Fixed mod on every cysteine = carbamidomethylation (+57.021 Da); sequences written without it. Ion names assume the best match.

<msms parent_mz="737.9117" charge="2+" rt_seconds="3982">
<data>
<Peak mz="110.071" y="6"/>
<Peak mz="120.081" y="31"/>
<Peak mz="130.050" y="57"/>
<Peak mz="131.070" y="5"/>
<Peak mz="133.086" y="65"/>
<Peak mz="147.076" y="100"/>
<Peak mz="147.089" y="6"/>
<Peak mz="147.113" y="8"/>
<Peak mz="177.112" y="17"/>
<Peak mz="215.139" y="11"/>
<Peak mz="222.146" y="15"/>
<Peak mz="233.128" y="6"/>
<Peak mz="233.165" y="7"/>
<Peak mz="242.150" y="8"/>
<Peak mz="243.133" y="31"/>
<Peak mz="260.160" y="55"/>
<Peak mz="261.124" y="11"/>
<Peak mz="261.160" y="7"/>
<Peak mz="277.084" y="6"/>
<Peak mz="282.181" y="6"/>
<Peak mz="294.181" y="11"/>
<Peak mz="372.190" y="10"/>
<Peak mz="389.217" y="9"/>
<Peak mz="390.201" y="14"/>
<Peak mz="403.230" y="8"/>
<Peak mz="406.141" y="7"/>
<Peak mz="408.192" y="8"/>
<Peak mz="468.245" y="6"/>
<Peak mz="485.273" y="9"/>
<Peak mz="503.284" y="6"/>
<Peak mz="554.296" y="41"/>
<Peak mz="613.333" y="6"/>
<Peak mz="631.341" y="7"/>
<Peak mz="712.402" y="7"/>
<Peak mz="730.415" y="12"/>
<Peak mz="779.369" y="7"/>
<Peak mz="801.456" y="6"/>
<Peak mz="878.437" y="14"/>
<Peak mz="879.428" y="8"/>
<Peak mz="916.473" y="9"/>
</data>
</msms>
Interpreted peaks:
147.076	y1 +Q
260.160	y2 +L
243.133	b2 +EL
390.201	b3 +F
503.284	b4 +L
631.341	b5 +Q
730.415	b6 +V
801.456	b7 +A
916.473	b8 +D
130.050	y1-17
242.150	y2-18
372.190	b3-18
485.273	b4-18
613.333	b5-18
712.402	b6-18
215.139	a2
233.165	internal-LF-28
261.160	internal-LF
389.217	internal-FLQ
120.081	imm(F)
Proposed sequence: ELFLQVADISVLQ - secure, 99%
Share of listed intensity explained: 61%
Bond coverage: 9 of 12
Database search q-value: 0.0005
Residues the ladder does not order: E1-L2, I9-V11

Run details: Protease used: trypsin. The measurements used Q Exactive as the mass spectrometer and HCD for fragmentation.